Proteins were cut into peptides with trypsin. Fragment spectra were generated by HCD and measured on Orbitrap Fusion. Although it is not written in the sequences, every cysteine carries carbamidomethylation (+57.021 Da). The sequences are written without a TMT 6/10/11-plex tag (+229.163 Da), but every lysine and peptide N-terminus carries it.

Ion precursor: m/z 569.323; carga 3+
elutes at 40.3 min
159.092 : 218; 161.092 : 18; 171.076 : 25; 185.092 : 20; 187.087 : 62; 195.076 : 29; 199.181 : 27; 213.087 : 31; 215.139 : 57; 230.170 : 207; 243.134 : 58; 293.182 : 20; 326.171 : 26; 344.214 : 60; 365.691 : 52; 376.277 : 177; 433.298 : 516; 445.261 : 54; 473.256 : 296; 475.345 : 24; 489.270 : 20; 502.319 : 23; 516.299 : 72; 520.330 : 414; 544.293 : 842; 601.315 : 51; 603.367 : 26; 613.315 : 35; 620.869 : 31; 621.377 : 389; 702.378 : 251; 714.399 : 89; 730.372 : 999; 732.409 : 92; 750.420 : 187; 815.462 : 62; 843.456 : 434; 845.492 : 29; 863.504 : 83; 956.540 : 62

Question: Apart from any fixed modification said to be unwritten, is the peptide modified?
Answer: Modifications to report: none.

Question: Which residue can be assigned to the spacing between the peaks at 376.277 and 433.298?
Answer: The residue mass of glycine (G) is 57.021, which matches the gap of 57.021.

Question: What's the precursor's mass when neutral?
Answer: Neutral mass: 1704.947 Da; formula: (m/z − 1.00728) × 3.

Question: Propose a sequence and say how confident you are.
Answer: NEAWILETSGK (prob. 0.99)

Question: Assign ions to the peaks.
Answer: 376.277 y1, 433.298 y2, 520.330 y3, 621.377 y4, 750.420 y5, 863.504 y6, 344.214 b1, 473.256 b2, 544.293 b3, 730.372 b4, 843.456 b5, 956.540 b6, 502.319 y3-H2O, 603.367 y4-H2O, 732.409 y5-H2O, 845.492 y6-H2O, 445.261 a2, 516.299 a3, 702.378 a4, 815.462 a5, 215.139 int(LE-CO), 243.134 int(LE), 159.092 immonium W, 230.170 whole tag

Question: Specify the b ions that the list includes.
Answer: b1, b2, b3, b4, b5 and b6.

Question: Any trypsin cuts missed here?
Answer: No missed cleavages.

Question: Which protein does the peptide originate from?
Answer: Secernin 3 (Scrn3, A0A0G2K189), residues 161 to 171.